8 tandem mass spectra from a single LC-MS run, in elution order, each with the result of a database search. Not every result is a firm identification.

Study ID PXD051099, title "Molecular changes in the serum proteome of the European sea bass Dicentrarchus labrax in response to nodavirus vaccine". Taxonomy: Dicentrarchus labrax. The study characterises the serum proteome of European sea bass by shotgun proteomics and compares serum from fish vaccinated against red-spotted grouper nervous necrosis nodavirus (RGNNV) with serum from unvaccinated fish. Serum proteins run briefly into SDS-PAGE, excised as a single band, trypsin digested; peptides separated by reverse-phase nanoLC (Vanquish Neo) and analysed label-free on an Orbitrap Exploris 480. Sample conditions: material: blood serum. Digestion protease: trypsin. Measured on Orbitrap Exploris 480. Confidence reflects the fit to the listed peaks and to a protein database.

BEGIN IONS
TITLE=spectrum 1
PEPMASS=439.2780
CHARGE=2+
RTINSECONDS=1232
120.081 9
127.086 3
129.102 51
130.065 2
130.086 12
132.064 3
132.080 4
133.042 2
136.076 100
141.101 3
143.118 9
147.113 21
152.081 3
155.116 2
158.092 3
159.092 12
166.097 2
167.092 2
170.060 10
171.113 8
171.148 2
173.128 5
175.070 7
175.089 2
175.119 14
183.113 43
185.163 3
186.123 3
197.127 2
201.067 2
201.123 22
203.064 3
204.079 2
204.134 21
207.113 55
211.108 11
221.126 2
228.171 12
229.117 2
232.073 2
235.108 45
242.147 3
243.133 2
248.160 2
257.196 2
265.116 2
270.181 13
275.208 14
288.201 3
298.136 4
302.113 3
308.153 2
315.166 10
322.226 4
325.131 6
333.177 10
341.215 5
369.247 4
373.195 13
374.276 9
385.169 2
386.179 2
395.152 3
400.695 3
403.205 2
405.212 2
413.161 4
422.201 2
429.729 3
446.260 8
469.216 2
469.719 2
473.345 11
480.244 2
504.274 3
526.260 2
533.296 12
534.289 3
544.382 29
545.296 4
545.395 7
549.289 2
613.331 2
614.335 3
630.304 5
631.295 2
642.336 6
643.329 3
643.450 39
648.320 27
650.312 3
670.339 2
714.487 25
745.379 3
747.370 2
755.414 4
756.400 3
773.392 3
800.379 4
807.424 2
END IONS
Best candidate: YAVAVVKK, 99%
PTMs: none
Formula: C42H72N10O10
Theoretical neutral mass: 876.5433 Da
Cleavages seen: 7 of 7
Specificity: one end was not made by the enzyme
Assignments: immonium Y = 136.076, a2 = 207.113, y1-H2O = 129.102, b2 = 235.108, y6 = 643.450, y5 = 544.382, y7 = 714.487, y1 = 147.113, y2 = 275.208, internal VAV = 270.181, y1-NH3 = 130.086, internal VK = 228.171, y4 = 473.345, internal AV-CO = 143.118, y3 = 374.276, internal AV = 171.113, internal VAVV = 369.247, y6(2+) = 322.226, b4 = 405.212, y2-H2O = 257.196

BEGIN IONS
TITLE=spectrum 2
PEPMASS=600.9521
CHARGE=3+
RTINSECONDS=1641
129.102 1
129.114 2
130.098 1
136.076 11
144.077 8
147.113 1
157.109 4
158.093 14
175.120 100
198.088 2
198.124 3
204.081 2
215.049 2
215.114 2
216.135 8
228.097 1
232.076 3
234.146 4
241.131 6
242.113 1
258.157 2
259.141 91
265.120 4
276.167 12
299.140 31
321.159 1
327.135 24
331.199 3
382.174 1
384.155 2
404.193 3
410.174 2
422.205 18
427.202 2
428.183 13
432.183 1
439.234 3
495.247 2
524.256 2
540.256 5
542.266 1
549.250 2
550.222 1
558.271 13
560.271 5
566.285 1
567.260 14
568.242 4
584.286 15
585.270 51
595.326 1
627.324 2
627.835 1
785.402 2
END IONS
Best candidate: AC[+57.0215]GTSAPYM[+15.9949]RPVYPSK, 35% or another sequence or form, 65%
Assignments: immonium Y = 136.076, y2-H2O = 216.135, y2 = 234.146, y3 = 331.199, b2 = 232.076, y10(2+) = 627.324, a2 = 204.081, immonium R = 129.114, y14(2+) = 785.402, y1-H2O = 129.102, y1 = 147.113, y10-CH4SO(2+) = 595.326

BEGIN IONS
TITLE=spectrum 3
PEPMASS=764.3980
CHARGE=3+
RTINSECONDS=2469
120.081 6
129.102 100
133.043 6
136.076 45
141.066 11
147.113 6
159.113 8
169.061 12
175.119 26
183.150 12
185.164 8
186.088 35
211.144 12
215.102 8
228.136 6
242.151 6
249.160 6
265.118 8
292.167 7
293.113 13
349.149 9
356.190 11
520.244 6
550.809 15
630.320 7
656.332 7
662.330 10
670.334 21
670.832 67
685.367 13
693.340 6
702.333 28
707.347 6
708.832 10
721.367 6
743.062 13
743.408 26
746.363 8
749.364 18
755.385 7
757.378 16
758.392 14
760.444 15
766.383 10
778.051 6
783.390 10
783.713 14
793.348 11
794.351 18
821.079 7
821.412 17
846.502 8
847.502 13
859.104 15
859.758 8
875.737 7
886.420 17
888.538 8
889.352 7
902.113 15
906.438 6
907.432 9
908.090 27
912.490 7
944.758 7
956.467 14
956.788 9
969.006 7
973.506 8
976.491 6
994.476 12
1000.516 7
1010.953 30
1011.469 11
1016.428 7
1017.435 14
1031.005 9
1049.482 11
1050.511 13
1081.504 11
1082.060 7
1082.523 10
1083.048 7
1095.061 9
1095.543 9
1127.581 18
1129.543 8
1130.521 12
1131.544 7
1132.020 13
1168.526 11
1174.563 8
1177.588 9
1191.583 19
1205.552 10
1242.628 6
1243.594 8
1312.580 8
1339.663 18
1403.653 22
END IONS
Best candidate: KYIQNIKPN[+0.9840]GGTNINEALM[+15.9949]R, 90%
PTMs: deamidation on N9 and oxidation on M19
Formula: C98H163N29O32S
Theoretical neutral mass: 2290.1740 Da
Cleavages seen: 8 of 19
Organism: Dicentrarchus labrax
Assignments: immonium Y = 136.076, y13(2+) = 702.333, b6-NH3 = 743.408, y1 = 175.119, y13 = 1403.653, y13-CH4SO(2+) = 670.334, y11 = 1191.583, y11-CH4SO = 1127.581, y13-CH4SO = 1339.663, y6 = 749.364, y14-H2O(2+) = 757.378, b9(2+) = 550.809, b6 = 760.444, precursor-H2O(3+) = 758.392, y6-CH4SO = 685.367, b19-NH3(2+) = 1050.511, y14(2+) = 766.383, b7 = 888.538, y11-NH3 = 1174.563, b5-NH3 = 630.320, b2 = 292.167, y8-CH4SO = 912.490, y19(2+) = 1082.060, y18(2+) = 1000.516, y13-H2O(2+) = 693.340, y8 = 976.491

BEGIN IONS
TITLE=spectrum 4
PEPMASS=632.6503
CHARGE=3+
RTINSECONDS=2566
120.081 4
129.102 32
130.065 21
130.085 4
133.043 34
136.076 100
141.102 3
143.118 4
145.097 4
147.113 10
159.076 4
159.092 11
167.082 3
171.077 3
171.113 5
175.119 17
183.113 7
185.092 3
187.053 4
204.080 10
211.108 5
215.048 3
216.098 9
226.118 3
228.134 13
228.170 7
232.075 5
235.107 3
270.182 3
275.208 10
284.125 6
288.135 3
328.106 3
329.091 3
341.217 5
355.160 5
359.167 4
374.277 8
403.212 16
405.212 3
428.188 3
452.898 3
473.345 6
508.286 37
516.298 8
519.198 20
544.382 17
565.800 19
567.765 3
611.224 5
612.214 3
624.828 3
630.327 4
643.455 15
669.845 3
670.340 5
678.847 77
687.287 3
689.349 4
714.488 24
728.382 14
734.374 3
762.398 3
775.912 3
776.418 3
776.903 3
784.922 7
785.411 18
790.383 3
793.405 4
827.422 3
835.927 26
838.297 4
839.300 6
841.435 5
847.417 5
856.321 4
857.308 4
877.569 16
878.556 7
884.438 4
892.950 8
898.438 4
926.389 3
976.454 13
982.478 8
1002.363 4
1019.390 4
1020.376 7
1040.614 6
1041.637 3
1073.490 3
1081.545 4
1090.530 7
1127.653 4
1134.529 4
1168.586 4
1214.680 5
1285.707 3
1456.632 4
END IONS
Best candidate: C[+57.0215]ANPGE[-18.0106]ASSYYAVAVVKK, 80% or another sequence or form, 20%
Assignments: immonium Y = 136.076, a1 = 133.043, y1-H2O = 129.102, y7 = 714.488, y5 = 544.382, y6 = 643.455, y2 = 275.208, a2 = 204.080, y1 = 147.113, y3 = 374.277, y4 = 473.345, y9 = 1040.614, b9-NH3 = 839.300, b2 = 232.075, y11 = 1214.680, internal AVAV = 341.217, b6 = 611.224, b9 = 856.321, b10 = 1019.390, b10-NH3 = 1002.363, y1-NH3 = 130.085, y10 = 1127.653, internal VAV = 270.182, b3-H2O = 328.106, internal YAVA = 405.212, y15(2+) isotope = 776.418, y15(2+) = 775.912, b3-NH3 = 329.091, y12 = 1285.707

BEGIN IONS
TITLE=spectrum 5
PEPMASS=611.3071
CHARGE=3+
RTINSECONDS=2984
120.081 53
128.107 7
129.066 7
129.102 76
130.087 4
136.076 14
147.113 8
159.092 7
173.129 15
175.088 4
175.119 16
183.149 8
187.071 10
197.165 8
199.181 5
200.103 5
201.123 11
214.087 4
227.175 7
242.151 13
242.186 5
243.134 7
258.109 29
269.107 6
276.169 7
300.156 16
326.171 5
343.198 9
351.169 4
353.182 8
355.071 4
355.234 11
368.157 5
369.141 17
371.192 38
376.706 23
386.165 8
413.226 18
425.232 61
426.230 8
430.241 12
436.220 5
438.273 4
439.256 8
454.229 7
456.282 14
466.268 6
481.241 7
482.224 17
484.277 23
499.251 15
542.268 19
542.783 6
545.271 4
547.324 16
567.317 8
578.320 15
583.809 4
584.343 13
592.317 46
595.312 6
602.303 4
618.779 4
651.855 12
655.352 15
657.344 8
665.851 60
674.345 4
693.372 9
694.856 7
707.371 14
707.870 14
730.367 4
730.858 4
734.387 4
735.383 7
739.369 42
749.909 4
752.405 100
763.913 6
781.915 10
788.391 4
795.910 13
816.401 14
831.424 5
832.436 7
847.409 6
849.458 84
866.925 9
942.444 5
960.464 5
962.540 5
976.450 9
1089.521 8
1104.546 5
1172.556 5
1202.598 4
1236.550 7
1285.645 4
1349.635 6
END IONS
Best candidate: unidentified

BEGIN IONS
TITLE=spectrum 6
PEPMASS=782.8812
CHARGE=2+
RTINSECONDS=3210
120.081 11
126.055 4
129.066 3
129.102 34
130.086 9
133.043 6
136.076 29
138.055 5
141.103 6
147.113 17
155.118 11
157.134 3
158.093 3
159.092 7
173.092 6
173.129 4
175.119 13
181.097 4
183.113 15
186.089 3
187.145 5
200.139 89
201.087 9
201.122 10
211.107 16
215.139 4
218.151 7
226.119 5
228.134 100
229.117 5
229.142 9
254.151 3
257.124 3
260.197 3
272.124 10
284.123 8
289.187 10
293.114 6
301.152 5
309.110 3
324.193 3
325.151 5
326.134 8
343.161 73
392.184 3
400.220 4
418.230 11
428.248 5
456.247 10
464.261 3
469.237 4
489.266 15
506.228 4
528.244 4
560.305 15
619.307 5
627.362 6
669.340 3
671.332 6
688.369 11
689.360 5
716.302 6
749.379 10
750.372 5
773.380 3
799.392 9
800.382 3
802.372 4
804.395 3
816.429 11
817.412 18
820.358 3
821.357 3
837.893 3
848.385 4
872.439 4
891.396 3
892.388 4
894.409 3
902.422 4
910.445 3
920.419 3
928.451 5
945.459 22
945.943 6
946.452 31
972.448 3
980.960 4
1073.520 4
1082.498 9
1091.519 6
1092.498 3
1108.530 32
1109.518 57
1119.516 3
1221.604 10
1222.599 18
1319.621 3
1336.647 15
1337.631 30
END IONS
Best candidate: NLDIYEQ[+0.9840]QAAEAAK, 70% or NLDIYEQQ[+0.9840]AAEAAK, 30%
The site of the modification is ambiguous.
Organism: Dicentrarchus labrax
Assignments (first sequence): b2 = 228.134, a2 = 200.139, b3 = 343.161, y10 = 1109.518, y1-H2O = 129.102, y9 = 946.452, y12 = 1337.631, immonium Y = 136.076, y8 = 817.412, y11 = 1222.599, y1 = 147.113, b2-NH3 = 211.107, y6 = 560.305, y5 = 489.266, y7 = 688.369, y4 = 418.230, y3 = 289.187, b4 = 456.247, internal AAE = 272.124, y2-NH3 = 201.122, internal AE = 201.087, y1-NH3 = 130.086, y8-H2O = 799.392, b3-NH3 = 326.134, y2 = 218.151, internal AE-CO = 173.092, internal YE = 293.114, y7-NH3 = 671.332, y10-H2O = 1091.519, b5 = 619.307, y9-H2O = 928.451, internal LD = 229.117, b3-H2O = 325.151, a4 = 428.248, y4-H2O = 400.220, internal DIY = 392.184, y8-NH3 = 800.382, y12-H2O = 1319.621, y10-NH3 = 1092.498

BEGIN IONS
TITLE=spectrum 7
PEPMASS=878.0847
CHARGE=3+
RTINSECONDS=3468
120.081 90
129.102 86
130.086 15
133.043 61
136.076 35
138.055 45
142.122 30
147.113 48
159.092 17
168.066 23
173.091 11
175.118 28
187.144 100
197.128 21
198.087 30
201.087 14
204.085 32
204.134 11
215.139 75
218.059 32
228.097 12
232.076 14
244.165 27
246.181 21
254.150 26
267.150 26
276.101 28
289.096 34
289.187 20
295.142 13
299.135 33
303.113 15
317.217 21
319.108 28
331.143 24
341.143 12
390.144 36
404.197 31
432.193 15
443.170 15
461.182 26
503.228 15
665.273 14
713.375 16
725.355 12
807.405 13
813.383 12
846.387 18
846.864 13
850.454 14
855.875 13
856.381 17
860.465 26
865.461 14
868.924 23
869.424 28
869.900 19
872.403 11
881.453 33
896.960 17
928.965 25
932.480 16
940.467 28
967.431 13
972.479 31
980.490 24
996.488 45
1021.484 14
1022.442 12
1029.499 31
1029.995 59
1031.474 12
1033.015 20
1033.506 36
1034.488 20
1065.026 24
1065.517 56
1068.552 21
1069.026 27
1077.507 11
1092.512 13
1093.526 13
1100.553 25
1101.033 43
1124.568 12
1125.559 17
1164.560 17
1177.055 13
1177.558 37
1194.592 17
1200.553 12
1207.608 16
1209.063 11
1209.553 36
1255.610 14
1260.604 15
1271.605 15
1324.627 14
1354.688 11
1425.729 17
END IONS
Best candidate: SGMNIARMNFSHGTHEYHAETIK at M+1, 75% or another sequence or form, 25%
Assignments: immonium F = 120.081, y1-H2O = 129.102, y1 = 147.113, b11 = 1209.553, b4 = 390.144, immonium Y = 136.076, y8-H2O = 972.479, b3 = 276.101, y1-NH3 = 130.086, b5 = 503.228, b17(2+) = 967.431

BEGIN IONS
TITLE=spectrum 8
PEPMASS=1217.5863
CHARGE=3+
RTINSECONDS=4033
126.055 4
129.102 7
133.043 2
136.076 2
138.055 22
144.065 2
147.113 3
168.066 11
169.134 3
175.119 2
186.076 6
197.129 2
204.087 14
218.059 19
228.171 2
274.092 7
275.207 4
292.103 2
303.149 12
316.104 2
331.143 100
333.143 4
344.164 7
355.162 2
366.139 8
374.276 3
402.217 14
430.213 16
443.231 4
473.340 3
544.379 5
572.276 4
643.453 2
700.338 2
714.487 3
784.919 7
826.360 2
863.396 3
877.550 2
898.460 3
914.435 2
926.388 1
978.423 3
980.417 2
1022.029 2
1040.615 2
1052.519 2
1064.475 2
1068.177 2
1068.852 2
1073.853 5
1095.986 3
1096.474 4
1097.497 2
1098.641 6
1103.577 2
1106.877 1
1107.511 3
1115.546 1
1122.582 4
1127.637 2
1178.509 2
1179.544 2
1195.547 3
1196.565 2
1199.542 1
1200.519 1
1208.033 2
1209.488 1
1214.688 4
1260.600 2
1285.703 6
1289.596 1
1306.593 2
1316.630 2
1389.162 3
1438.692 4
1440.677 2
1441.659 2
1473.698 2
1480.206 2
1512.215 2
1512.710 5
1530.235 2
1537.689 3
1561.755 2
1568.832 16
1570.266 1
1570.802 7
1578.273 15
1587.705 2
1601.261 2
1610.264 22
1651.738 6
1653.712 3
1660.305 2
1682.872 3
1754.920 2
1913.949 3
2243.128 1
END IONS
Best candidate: C[+57.0215]GLVPVM[+15.9949]VEQYDEAKC[+57.0215]ANPGEASSYYAVAVVKK at M+2, 99%
PTMs: carbamidomethylation on C1, oxidation on M7 and carbamidomethylation on C16
Formula: C159H250N40O52S3
Theoretical neutral mass: 3647.7310 Da
Cleavages seen: 23 of 32
Organism: Dicentrarchus labrax
Assignments: b3 = 331.143, y29(2+) = 1610.264, b2 = 218.059, y15 = 1568.832, b4 = 430.213, y29-CH4SO(2+) = 1578.273, a4 = 402.217, a3 = 303.149, y1-H2O = 129.102, internal PVM[+15.9949] = 344.164, y15(2+) = 784.919, y12 = 1285.703, y27(2+) isotope = 1512.710, y5 = 544.379, y11 = 1214.688, y2 = 275.207, internal VPVM[+15.9949] = 443.231, internal PVM[+15.9949]VE = 572.276, y26(2+) = 1438.692, y7 = 714.487, y3 = 374.276, y16 = 1682.872, y25(2+) = 1389.162, internal VP-CO = 169.134, y4 = 473.340, y18 = 1913.949, y1 = 147.113, y27(2+) = 1512.215, y10 = 1127.637, a1 = 133.043, internal VP = 197.129, y23(2+) = 1260.600, immonium Y = 136.076, y29-H2O(2+) = 1601.261, y6 = 643.453, y28(2+) = 1561.755, internal VK = 228.171, y9 = 1040.615, internal PVM[+15.9949]VEQ = 700.338, internal PGEA = 355.162, y27-CH4SO(2+) = 1480.206, y8 = 877.550, y30(3+) = 1106.877